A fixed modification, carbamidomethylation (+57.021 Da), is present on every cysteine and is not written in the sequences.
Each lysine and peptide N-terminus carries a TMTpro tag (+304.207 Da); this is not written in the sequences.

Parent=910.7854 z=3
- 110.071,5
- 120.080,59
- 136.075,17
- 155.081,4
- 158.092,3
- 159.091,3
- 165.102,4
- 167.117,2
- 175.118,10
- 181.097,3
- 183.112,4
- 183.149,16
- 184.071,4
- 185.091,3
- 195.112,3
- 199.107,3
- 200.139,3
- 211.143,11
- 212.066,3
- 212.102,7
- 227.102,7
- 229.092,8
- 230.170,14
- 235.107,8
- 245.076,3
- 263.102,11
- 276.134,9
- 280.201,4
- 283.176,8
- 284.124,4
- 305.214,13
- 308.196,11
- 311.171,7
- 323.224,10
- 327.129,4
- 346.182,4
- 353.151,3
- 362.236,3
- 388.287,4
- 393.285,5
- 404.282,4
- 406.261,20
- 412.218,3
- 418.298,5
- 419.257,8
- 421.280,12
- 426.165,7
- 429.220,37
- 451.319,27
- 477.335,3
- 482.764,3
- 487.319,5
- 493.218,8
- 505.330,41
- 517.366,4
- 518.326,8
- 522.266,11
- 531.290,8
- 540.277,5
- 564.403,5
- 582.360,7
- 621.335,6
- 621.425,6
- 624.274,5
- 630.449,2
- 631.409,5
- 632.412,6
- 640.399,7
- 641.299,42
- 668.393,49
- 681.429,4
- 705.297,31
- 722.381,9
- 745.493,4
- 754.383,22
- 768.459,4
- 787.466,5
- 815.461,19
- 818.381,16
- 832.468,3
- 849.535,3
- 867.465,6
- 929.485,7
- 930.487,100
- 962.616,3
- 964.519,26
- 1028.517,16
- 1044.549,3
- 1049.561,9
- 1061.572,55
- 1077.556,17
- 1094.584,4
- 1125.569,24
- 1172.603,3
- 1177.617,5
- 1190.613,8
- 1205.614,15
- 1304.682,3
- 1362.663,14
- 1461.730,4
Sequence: TVYFDFQVGDEPPILPDM[Oxidation]GNR (99%)
Modifications: oxidation on M18; Formula: C117[13C]7H185N27[15N]2O38S; Calculated mass: 2729.3332 Da; Error: +0.4 ppm; Cleavages seen: 15 of 20; Taxon: Mus musculus; Precursor neutral mass: 2729.334 Da
Peak labels: 175.118 y1, 346.182 y3, 493.218 y4, 705.297 y6, 353.151 y6^2, 818.381 y7, 1028.517 y9, 1125.569 y10, 406.261 b1, 505.330 b2, 668.393 b3, 815.461 b4, 930.487 b5, 1077.556 b6, 1205.614 b7, 1304.682 b8, 158.092 y1-NH3, 429.220 y4-CH4SO, 641.299 y6-CH4SO, 754.383 y7-CH4SO, 867.465 y8-CH4SO, 964.519 y9-CH4SO, 1061.572 y10-CH4SO, 1190.613 y11-CH4SO, 1362.663 y13-CH4SO, 1461.730 y14-CH4SO, 487.319 b2-H2O, 477.335 a2, 640.399 a3, 787.466 a4, 1049.561 a6, 1177.617 a7, 167.117 int. PP-CO, 183.149 int. PI-CO, 195.112 int. PP, 199.107 int. EP-CO, 211.143 int. PI, 227.102 int. EP, 235.107 int. FD-CO, 245.076 int. DE, 263.102 int. FD, 276.134 int. FQ, 308.196 int. PPI, 421.280 int. PPIL, 426.165 int. YFD, 120.080 imm(F), 136.075 imm(Y), 305.214 whole tag

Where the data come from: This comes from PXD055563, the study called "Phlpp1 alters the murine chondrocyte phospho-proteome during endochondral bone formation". This sample is of Mus musculus origin. Digestion enzyme: trypsin. Spectrometer: Orbitrap Fusion Lumos.